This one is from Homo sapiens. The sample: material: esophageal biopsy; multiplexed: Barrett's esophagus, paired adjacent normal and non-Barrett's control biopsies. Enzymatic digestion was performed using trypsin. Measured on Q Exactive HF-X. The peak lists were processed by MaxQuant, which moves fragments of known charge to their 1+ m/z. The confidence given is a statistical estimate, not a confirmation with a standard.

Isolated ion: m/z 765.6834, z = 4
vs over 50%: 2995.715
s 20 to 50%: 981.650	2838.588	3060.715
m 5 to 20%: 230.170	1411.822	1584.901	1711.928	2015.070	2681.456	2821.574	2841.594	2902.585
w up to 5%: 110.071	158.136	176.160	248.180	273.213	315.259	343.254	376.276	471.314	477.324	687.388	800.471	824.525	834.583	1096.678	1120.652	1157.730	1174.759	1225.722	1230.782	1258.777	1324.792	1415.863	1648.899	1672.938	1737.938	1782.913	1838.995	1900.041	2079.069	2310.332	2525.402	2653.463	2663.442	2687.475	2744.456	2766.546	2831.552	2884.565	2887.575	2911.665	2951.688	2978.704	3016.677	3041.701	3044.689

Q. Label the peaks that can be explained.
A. y4 (981.65), tag ion (230.17), y8 (1411.82), b14-64 (2015.07), b10-64 (1584.90), b6 (1157.73), b1 (343.25), y5 (1096.68), y1 (376.28), a7 (1230.78), y17-64 (2653.46), y2 (477.32), b4 (687.39), b2 (471.31), b7 (1258.78), b14 (2079.07), a1 (315.26), y6 (1225.72), y11-64 (1737.94), b10 (1648.90), y16-64 (2525.40), b5 (800.47), y12-64 (1839.00), y7 (1324.79), b13-64 (1900.04), y3 (834.58)

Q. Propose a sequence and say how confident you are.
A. (+229.16)-LQSELK(+229.16)TM(+15.99)QDSVEDFK(+229.16)TK(+229.16)
Certainty: 99%

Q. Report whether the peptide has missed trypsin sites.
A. The number of missed sites is 2: after K6 and K16.

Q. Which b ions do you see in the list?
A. b1, b2, b4, b5, b6, b7, b10 and b14.

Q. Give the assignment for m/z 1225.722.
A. Ion: y6. m/z: 1225.722. Corresponds to the last 6 residues (EDFKTK), charge 1+.